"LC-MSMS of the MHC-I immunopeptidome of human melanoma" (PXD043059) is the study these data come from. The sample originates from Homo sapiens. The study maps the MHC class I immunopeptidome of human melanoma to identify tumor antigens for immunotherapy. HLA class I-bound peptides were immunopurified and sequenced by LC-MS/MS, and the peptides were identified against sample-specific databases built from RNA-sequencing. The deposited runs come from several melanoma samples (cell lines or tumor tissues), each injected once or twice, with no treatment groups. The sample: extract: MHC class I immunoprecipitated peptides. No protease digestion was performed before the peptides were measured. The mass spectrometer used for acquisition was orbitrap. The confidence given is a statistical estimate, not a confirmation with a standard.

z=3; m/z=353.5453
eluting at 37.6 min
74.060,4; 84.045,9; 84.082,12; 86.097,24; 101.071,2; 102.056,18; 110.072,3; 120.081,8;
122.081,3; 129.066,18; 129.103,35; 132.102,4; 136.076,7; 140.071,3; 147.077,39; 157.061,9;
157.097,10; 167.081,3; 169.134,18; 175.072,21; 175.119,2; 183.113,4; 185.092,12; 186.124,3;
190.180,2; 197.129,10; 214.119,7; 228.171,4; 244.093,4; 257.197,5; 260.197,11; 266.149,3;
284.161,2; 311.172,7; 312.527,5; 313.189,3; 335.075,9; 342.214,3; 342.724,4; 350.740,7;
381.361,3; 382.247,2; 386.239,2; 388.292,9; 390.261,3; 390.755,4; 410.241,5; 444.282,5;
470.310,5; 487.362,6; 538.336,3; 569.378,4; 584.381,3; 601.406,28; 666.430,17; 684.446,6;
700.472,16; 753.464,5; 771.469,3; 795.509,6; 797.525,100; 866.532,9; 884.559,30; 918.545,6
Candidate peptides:
- SSSPVNVKKL (0.99)
Monoisotopic mass: 1057.6132 Da
Precursor error: +0.9 ppm
Bond coverage: 8 of 9
Source protein: Heterogeneous nuclear ribonucleoprotein U (HNRNPU, Q00839)
Location: 2-11
Protein's organism: Homo sapiens
Measured neutral mass: 1057.614 Da
Order taken from the database: none
Identified fragments:
132.102: y_1 +L
260.197: y_2 +K
388.292: y_3 +K
487.362: y_4 +V
601.406: y_5 +N
700.472: y_6 +V
350.740: y_6(2+)
797.525: y_7 +P
884.559: y_8 +S
175.072: b_2 +SS
584.381: y_5-NH3
390.755: y_7-NH3(2+)
157.061: b_2-H2O
244.093: b_3-H2O
147.077: a_2
157.097: int. SP-CO
167.081: int. SP-H2O
169.134: int. PV-CO
185.092: int. SP
186.124: int. VN-CO
197.129: int. PV
214.119: int. VN
228.171: int. VK
257.197: int. KK
266.149: int. SPV-H2O
284.161: int. SPV
311.172: int. PVN
313.189: int. VNV
342.214: int. NVK
410.241: int. PVNV
470.310: int. NVKK
538.336: int. PVNVK
666.430: int. PVNVKK
84.082: imm(K-NH3)
86.097: imm(L/I)